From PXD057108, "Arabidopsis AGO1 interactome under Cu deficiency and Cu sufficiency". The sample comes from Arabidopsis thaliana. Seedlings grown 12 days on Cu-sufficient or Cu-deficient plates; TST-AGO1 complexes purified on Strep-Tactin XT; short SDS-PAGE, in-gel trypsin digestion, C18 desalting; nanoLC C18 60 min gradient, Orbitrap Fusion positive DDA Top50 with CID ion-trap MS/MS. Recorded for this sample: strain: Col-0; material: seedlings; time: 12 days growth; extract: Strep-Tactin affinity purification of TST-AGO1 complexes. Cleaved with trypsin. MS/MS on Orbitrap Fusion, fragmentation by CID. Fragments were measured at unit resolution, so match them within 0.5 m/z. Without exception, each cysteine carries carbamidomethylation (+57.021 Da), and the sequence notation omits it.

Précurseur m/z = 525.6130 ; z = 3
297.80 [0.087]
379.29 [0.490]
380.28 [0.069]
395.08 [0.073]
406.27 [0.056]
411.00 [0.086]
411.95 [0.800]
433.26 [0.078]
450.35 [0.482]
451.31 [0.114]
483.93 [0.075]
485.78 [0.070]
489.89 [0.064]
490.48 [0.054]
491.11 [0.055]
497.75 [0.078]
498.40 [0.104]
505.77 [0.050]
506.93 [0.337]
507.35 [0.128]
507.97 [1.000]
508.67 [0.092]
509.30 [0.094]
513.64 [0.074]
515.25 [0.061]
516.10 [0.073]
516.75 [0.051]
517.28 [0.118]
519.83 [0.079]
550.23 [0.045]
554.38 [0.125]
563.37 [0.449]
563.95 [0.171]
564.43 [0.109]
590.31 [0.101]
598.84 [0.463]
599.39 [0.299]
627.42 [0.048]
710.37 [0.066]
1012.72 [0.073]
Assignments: y3 at 379.29; y3 13C at 380.28; y7²⁺ at 406.27; y4 at 450.35; y4 13C at 451.31; b8²⁺ at 506.93; prec-H2O³⁺ at 519.83; b9-H2O²⁺ at 554.38; y5 at 563.37; b10-H2O²⁺ or b10-NH3²⁺ at 590.31; b10²⁺ at 598.84; b11²⁺ at 627.42; y6 at 710.37; b8 at 1012.72
Best candidate: TEKEYLTFLAGFR, probability 99%
Modifications: none; Elemental formula: C74H111N17O21; Calculated monoisotopic mass: 1573.8140 Da; Error: +2.0 ppm; Bond coverage: 6 of 12; Order not fixed by the main ion series: T1-L6, F12-R13